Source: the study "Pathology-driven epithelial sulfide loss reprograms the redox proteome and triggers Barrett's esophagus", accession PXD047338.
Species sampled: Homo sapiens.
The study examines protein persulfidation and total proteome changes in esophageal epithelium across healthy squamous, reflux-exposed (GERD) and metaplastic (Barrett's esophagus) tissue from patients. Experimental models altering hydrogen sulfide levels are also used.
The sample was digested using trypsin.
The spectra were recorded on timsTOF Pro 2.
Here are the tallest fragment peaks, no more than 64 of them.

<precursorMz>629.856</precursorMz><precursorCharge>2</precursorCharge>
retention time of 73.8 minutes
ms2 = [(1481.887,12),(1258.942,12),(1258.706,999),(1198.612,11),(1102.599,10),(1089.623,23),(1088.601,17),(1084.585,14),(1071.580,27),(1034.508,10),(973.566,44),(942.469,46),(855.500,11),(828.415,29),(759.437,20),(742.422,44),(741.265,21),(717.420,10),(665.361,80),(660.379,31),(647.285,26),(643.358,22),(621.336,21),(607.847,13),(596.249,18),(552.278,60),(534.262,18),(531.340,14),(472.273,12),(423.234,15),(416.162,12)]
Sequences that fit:
1. GLDTLVESIRR: 0.99
PTMs: none
Monoisotopic mass: 1257.7041 Da
Explained intensity: 74%
Backbone bonds with an ion: 6 of 10
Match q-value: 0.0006
Protein match: B-cell lymphoma/leukemia 10 (BCL10, O95999)
Taxon: Homo sapiens
Precursor neutral mass: 1257.697 Da
Residues whose order the peaks leave open: G1-L2, T4-L5, S8-R10
Fragment matches:
y4+	531.340
parent-NH3++	621.336
y5-NH3+	643.358
y5+	660.379
y6-NH3+	742.422
y6+	759.437
y7-NH3+	855.500
y8+	973.566
y9-NH3+	1071.580
b10+	1084.585
y9+	1088.601
parent+	1258.706